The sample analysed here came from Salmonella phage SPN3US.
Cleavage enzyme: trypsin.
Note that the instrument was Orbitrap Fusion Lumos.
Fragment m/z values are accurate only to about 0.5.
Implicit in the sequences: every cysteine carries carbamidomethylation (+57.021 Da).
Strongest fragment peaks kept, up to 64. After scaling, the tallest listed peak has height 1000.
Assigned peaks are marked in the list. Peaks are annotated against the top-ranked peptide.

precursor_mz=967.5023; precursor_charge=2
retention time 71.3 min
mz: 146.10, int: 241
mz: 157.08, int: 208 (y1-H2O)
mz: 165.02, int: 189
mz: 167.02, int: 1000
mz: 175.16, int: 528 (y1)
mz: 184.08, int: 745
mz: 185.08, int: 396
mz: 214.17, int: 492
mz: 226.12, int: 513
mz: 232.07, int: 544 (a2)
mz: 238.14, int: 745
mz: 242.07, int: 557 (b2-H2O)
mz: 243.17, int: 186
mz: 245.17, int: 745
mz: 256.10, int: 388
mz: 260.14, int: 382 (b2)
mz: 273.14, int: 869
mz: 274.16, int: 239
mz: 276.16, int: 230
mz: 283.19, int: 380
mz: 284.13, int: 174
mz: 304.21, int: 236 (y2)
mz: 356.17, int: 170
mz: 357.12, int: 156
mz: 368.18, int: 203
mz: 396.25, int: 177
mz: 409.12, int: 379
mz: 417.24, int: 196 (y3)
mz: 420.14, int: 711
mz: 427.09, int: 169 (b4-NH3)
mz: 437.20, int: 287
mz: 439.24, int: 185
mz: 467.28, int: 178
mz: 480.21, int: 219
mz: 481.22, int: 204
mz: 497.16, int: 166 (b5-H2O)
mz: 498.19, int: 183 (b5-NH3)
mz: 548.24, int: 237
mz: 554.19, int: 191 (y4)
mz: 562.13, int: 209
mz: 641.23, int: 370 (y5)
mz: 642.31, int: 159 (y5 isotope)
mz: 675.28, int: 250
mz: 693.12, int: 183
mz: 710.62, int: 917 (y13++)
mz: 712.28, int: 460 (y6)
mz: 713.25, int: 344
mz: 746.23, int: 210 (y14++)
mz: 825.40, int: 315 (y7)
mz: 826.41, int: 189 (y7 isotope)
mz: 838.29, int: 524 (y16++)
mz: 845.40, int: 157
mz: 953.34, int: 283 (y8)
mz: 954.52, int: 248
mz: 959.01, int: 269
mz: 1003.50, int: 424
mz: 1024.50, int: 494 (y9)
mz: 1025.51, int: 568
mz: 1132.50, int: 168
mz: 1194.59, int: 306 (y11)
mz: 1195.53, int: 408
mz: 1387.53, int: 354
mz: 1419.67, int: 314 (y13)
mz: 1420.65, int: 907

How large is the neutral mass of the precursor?
From (m/z − 1.00728) × 2 we get 1932.990 Da.

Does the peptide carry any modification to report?
Nope.

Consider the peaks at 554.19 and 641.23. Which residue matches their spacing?
They sit 87.04 apart, and that matches serine (S) (residue mass 87.03).

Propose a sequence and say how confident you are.
QMPSAPQGLAQLASHIER (prob. 99%)